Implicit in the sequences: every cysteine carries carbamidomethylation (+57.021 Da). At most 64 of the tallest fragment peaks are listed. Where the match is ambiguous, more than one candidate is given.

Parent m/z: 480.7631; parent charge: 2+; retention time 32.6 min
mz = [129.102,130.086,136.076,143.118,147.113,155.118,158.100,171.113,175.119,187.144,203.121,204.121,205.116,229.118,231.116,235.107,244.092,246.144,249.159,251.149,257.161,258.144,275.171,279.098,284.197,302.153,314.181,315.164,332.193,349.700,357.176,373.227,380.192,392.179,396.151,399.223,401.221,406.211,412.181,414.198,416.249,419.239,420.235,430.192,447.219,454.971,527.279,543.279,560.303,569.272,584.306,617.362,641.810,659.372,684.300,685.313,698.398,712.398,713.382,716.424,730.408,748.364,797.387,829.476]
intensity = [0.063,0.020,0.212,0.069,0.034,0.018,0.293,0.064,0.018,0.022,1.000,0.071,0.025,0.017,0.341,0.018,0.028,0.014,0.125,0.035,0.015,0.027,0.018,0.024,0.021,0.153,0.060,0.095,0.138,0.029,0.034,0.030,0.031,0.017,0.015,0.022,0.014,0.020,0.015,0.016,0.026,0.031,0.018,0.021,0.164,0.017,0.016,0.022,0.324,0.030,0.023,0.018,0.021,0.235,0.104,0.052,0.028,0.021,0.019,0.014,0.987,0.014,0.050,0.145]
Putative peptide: MVAVLDQGK
Estimated confidence: good, 90%
Alternatives: MVAVLDGQK - speculative, 10%
Modifications: none
Theoretical neutral mass: 959.5110 Da
Error: +0.7 ppm
Observed mass: 959.512 Da
Residues the ladder does not order: Q7-G8
What each peak is (best match): y1+ at 147.113; y3+ at 332.193; y4+ at 447.219; y5+ at 560.303; y6+ at 659.372; y7+ at 730.408; y8+ at 829.476; b2+ at 231.116; b3+ at 302.153; b4+ at 401.221; y1-H2O+ at 129.102; y1-NH3+ at 130.086; y3-H2O+ at 314.181; y3-NH3+ at 315.164; y4-NH3+ at 430.192; y5-NH3+ at 543.279; y7-H2O+ at 712.398; y7-NH3+ at 713.382; b8-NH3+ at 797.387; a2+ at 203.121; a4+ at 373.227; internal VA-CO at 143.118; internal VA at 171.113; internal LD at 229.118; internal DQ at 244.092; internal AVL at 284.197; internal LDQ at 357.176; internal AVLD at 399.223; internal LDQG at 414.198

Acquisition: In terms of species, the sample is from Homo sapiens. Method used for fragmentation: HCD.